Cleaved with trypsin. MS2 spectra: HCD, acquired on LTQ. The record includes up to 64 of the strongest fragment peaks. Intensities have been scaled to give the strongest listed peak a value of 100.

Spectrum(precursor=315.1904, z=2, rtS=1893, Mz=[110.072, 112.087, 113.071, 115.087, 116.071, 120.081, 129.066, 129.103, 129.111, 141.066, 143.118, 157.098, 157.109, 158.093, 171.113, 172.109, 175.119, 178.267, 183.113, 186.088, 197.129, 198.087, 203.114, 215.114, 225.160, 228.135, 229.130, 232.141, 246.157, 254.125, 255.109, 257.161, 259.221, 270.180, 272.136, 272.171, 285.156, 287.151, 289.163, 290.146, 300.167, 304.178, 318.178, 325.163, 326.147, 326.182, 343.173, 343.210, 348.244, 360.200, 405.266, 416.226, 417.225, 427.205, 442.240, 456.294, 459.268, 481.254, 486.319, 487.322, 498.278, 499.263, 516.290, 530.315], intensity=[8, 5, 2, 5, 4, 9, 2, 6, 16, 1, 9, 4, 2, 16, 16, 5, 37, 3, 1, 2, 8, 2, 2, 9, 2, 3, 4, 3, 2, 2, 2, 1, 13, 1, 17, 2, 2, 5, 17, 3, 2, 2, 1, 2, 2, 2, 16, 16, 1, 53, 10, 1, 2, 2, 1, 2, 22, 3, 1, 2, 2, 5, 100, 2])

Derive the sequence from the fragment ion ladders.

Precursor m/z 315.1904, charge 2+, neutral mass 628.366 Da.

y ladder from the C-terminus, baseline water + proton = 19.018:
y1 175.119: +156.101 = R
y2 232.141: +57.022 = G
y3 289.163: +57.022 = G
y4 360.200: +71.037 = A
y5 459.268: +99.068 = V
y6 516.290: +57.022 = G
How far from the last y ion to MH+? 113.08 = L/I

From the N-terminus, the b series, with one proton (1.007) as its origin:
b2 171.113: +170.106 = a mass that would fit A + V, or G + L/I
b3 270.180: +99.067 = V

Peptide match IGVAGGR; calc. mass 628.366 Da. Caveat: nothing in these steps tells L from I.

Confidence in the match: very strong, 99%
Fragment annotation: [(175.12, "y(1)"), (232.14, "y(2)"), (289.16, "y(3)"), (360.20, "y(4)"), (459.27, "y(5)"), (516.29, "y(6)"), (171.11, "b(2)"), (270.18, "b(3)"), (157.11, "y(1)-H2O"), (158.09, "y(1)-NH3"), (215.11, "y(2)-NH3"), (272.14, "y(3)-NH3"), (343.17, "y(4)-NH3"), (442.24, "y(5)-NH3"), (499.26, "y(6)-NH3"), (143.12, "a(2)"), (129.07, "int. AG"), (129.10, "int. GV-CO"), (157.10, "int. GV"), (186.09, "int. AGG"), (228.14, "int. GVA"), (285.16, "int. GVAG"), (112.09, "Imm-R-NH3")]